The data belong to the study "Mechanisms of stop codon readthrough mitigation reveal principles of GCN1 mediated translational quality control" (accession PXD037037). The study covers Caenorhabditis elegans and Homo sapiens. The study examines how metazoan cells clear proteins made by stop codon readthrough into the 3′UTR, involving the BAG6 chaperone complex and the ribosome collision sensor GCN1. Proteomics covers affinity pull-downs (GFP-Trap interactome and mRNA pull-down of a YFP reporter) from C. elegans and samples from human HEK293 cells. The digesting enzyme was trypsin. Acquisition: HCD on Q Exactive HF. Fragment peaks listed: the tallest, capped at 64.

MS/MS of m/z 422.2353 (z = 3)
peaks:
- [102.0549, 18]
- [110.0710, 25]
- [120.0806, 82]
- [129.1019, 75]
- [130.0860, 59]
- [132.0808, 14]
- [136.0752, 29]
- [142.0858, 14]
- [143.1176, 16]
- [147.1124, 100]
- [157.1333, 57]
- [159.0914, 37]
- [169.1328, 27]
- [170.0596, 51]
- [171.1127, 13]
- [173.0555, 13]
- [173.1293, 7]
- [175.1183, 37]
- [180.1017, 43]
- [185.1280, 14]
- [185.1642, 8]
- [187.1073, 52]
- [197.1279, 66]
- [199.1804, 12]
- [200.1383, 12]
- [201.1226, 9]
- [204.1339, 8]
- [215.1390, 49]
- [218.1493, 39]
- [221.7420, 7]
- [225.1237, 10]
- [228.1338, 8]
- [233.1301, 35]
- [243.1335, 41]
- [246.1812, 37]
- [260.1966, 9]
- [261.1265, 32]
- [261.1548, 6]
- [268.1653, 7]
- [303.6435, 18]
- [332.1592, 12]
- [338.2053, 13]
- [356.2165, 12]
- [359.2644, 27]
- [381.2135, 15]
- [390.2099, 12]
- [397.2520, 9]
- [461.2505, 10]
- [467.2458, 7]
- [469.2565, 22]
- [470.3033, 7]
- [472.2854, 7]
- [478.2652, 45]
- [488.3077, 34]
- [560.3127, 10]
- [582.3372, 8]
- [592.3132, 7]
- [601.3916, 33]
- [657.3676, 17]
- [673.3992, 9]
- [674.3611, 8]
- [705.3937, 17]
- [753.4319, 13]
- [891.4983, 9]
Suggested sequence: IM(ox)LK(cm)LNPYAK [0.75]
Annotation: 147.1124 (y1) | 129.1019 (y1-18) | 197.1279 (b2-64) | 130.0860 (y1-17) | 478.2652 (y4) | 218.1493 (y2) | 233.1301 (a2) | 261.1265 (b2) | 136.0752 (immonium Y) | 705.3937 (y6) | 381.2135 (y3) | 332.1592 (int(PYA)) | 200.1383 (y2-18) | 560.3127 (b4) | 891.4983 (y7) | 201.1226 (y2-17) | 673.3992 (b5) | 592.3132 (y5)